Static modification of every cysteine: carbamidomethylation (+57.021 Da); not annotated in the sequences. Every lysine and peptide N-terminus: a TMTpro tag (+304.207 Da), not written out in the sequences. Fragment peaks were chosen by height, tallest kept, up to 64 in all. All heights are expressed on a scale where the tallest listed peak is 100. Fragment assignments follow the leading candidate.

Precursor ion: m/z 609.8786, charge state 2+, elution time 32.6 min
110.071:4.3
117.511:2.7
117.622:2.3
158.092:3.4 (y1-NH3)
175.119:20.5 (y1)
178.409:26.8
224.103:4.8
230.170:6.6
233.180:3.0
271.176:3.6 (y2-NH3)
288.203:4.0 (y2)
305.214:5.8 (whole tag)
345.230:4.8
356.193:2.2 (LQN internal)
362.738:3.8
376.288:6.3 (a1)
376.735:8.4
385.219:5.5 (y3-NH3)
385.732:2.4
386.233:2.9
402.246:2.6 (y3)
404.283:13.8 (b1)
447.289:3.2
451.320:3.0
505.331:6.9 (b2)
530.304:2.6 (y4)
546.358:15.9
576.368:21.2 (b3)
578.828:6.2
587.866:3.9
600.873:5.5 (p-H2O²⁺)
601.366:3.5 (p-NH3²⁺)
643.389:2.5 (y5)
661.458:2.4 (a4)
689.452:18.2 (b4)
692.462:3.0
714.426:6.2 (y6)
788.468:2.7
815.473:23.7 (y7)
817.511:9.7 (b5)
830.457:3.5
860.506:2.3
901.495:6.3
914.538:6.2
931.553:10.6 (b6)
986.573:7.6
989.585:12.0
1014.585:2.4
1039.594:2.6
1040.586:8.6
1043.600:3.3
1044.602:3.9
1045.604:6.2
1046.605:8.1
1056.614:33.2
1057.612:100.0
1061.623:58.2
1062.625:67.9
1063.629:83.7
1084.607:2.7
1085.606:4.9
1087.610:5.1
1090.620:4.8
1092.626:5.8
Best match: VTALQNLR, firm, 99%
Calculated monoisotopic mass: 1217.7417 Da; Precursor error: +0.8 ppm; Bonds covered: 7 of 7; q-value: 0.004; Neutral mass: 1217.743 Da

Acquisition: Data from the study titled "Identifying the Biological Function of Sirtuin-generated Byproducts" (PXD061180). Taxonomy: Homo sapiens. Conditions of this sample: strain: HCT116; material: cell lysate; extract: soluble fraction after 48-58 °C heat gradient; multiplexed treatments: water control, O-acetyl-ADP-ribose, ADP-ribose, nicotinamide, NAD, AMP (1 mM each). Peptides were produced with trypsin as the protease. MS instrument: Orbitrap Fusion Lumos | fragmentation: HCD.